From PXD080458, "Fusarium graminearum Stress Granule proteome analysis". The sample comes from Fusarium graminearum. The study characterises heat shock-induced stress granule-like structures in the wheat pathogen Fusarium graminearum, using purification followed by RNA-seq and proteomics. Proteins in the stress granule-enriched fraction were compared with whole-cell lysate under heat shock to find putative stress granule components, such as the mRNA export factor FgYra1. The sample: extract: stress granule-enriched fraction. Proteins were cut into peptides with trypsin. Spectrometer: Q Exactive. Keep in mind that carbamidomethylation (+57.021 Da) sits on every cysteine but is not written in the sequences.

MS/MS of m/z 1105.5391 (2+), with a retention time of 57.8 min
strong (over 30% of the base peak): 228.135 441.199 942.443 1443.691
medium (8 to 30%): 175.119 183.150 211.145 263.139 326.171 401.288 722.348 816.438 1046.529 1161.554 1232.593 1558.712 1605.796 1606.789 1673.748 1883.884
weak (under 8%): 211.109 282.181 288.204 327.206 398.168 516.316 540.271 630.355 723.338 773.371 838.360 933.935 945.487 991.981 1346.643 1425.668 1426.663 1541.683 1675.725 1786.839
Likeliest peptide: INVPIDDPNADTEWNDILR (99%)
Modifications: none; Formula: C96H148N26O34; Monoisotopic mass: 2209.0651 Da; Precursor error: -0.7 ppm; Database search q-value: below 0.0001; Source protein: Phosducin domain-containing protein (FUG_LOCUS72985, A0A2H3GGY0); Organism: Gibberella zeae; Precursor neutral mass: 2209.064 Da; Order not fixed by the main ion series: I1-N2
Annotated peaks:
* 1443.691 = y12
* 228.135 = b2
* 441.199 = internal PIDD
* 942.443 = y16²⁺
* 1883.884 = y16
* 183.150 = internal PI-CO
* 1046.529 = y8
* 1673.748 = y14
* 326.171 = internal PID
* 1161.554 = y9
* 1558.712 = y13
* 816.438 = y6
* 401.288 = y3
* 1232.593 = y10
* 211.145 = internal PI
* 175.119 = y1
* 722.348 = y12²⁺
* 630.355 = y5
* 327.206 = b3
* 945.487 = y7
* 1346.643 = y11
* 516.316 = y4
* 211.109 = b2-NH3
* 1426.663 = y12-NH3
* 933.935 = y16-NH3²⁺
* 288.204 = y2
* 991.981 = y17²⁺
* 1786.839 = y15
* 1541.683 = y13-NH3
* 1425.668 = y12-H2O
* 398.168 = internal DPNA